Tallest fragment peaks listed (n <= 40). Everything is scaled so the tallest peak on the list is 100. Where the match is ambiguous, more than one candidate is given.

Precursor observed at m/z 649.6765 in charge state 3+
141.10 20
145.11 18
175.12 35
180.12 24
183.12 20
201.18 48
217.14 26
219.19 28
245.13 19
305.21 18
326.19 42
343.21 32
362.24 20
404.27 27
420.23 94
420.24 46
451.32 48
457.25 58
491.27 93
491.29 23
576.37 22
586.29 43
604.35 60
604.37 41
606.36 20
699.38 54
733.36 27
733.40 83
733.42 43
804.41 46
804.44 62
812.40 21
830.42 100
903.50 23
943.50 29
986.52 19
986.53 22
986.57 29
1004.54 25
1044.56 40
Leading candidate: [iTRAQ8plex]-DAIEAVTLMIENPAR
Estimated confidence: firm, 99%
Chemical formula: C77[13C]7H143N22[15N]O27S; Bond coverage: 13 of 14; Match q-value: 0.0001; Measured neutral mass: 1946.008 Da; Residues the ladder does not order: P13-A14
Assigned peaks:
141.10 20 unknown
145.11 18 unknown
175.12 35 y1
180.12 24 unknown
183.12 20 unknown
201.18 48 unknown
217.14 26 internal LM-CO
219.19 28 unknown
245.13 19 internal LM
305.21 18 cleaved tag
326.19 42 y3-NH3
343.21 32 y3
362.24 20 unknown
404.27 27 unknown
420.23 94 unknown
420.24 46 b1
451.32 48 unknown
457.25 58 y4
491.27 93 b2
491.29 23 unknown
576.37 22 a3
586.29 43 y5
604.35 60 unknown
604.37 41 b3
606.36 20 unknown
699.38 54 y6
733.36 27 unknown
733.40 83 b4
733.42 43 unknown
804.41 46 unknown
804.44 62 b5
812.40 21 y7-H2O
830.42 100 y7
903.50 23 b6
943.50 29 y8
986.52 19 unknown
986.53 22 b7-H2O
986.57 29 unknown
1004.54 25 b7
1044.56 40 y9

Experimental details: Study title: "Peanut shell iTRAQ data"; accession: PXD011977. The sample material stems from Arachis hypogaea. Protein digestion was performed with trypsin. Spectrometer: TripleTOF 5600.